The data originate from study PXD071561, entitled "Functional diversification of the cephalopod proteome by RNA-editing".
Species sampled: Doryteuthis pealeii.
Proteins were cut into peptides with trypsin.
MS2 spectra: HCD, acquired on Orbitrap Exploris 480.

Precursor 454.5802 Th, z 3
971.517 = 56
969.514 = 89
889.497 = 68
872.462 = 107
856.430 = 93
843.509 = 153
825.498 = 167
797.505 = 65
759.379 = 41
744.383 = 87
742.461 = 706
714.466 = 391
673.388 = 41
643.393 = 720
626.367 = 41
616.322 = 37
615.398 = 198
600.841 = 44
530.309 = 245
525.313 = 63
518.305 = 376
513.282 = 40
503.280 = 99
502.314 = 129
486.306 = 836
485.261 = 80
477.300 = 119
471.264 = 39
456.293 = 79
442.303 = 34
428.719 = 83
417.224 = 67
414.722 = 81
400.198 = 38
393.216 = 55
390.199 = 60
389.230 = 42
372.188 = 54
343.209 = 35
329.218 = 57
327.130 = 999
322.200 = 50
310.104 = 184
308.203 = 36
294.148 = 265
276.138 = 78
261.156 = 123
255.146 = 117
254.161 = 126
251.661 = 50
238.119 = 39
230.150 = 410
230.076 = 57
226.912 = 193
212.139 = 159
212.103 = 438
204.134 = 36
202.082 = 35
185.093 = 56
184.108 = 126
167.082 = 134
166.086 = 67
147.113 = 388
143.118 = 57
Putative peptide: PNDPRYILVM(+15.99)K
Confidence in the match: firm, 99%
Molecular formula: C61H100N16O17S; Intensity explained: 63%; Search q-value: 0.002; From protein: Sodium/potassium-transporting ATPase subunit alpha (A4LAB2); Termini: one end was not made by the enzyme; Order taken from the database: P1-N2, P4-I7
What each peak is: y1 147.113, y2 294.148, y3 393.216, y8++ 518.305, b2 212.103, b3 327.130, b7 856.430, b7++ 428.719, b8 969.514, b8++ 485.261, y2-CH4SO 230.150, y2-H2O 276.138, y3-CH4SO 329.218, y4-CH4SO 442.303, y8-CH4SO++ 486.306, b3-NH3 310.104, a2 184.108, internal PRY 417.224, internal PRYI 530.309, internal PRYIL 643.393, internal PRYILV 742.461